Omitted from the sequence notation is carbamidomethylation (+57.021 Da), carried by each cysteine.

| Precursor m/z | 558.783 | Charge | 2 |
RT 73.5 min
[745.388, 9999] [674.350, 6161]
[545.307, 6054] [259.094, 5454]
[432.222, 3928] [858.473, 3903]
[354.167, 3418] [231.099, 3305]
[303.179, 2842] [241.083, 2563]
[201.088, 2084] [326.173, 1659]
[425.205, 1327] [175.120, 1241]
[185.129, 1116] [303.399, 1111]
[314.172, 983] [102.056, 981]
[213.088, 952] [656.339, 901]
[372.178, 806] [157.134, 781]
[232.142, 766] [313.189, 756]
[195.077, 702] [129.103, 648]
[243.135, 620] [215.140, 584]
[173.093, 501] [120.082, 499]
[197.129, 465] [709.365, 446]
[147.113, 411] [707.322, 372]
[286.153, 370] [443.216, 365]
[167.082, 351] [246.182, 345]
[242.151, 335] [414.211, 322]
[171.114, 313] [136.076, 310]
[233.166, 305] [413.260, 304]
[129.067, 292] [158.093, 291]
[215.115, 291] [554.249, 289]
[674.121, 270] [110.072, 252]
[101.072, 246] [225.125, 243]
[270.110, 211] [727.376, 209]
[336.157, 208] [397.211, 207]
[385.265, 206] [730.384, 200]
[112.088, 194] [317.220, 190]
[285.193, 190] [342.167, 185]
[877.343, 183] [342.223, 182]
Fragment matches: 175.120 y1, 232.142 y2, 303.179 y3, 432.222 y4, 545.307 y5, 674.350 y6, 745.388 y7, 858.473 y8, 259.094 b2, 372.178 b3, 443.216 b4, 158.093 y1-17, 215.115 y2-17, 286.153 y3-17, 414.211 y4-18, 656.339 y6-18, 727.376 y7-18, 241.083 b2-18, 354.167 b3-18, 425.205 b4-18, 554.249 b5-18, 102.056 a1, 231.099 a2, 101.072 int(AG-28), 129.067 int(AG), 157.134 int(IA-28), 173.093 int(AE-28), 185.129 int(IA), 201.088 int(AE), 215.140 int(EI-28), 225.125 int(EI-18), 243.135 int(EI), 314.172 int(EIA), 112.088 immonium R-17
Best hit: EEIAEIEAGR (prob. 99%)
PTMs: none
Formula: C46H77N13O19
Theoretical neutral mass: 1115.5459 Da
Backbone bonds with an ion: 8 of 9
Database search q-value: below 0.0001
Species: Drosophila melanogaster

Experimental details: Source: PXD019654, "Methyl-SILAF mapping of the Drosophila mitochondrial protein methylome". Species sampled: Drosophila melanogaster. Enzyme used for proteolysis: trypsin. Note that fragmentation was by HCD.